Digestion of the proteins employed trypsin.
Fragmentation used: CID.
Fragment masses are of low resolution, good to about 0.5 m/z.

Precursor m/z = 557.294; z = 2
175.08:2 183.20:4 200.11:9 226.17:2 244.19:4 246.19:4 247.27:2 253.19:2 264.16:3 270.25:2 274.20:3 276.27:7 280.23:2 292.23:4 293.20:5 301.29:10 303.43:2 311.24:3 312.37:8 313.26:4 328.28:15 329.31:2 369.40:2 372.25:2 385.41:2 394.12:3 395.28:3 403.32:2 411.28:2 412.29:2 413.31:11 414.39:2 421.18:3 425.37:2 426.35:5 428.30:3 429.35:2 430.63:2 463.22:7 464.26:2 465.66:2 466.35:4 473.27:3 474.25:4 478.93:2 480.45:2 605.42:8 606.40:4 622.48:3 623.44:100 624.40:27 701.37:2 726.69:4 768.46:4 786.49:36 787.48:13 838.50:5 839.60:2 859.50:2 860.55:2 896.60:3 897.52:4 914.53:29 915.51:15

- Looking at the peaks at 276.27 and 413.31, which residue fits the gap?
  The gap amounts to 137.04; the matching residue is histidine (H) at residue mass 137.06.

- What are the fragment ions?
  276.27 = y2 +TR, 413.31 = y3 +H, 623.44 = y5 +PL, 312.37 = y5 2+, 786.49 = y6 +Y, 914.53 = y7 +Q, 200.11 = b2 +AQ, 328.28 = b3 +Q, 838.50 = b7, 395.28 = y3-H2O, 605.42 = y5-H2O, 768.46 = y6-H2O, 896.60 = y7-H2O, 897.52 = y7-NH3, 183.20 = b2-NH3, 311.24 = b3-NH3, 473.27 = b4-H2O, 474.25 = b4-NH3, 414.39 = y3 iso1, 624.40 = y5 iso1, 787.48 = y6 iso1, 839.60 = b7 iso1, 915.51 = y7 iso1

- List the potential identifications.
  AQQYPLHTR, firm

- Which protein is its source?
  PtrB protein (ptrB, Q6MII2, Bdellovibrio bacteriovorus), residues 111 to 119.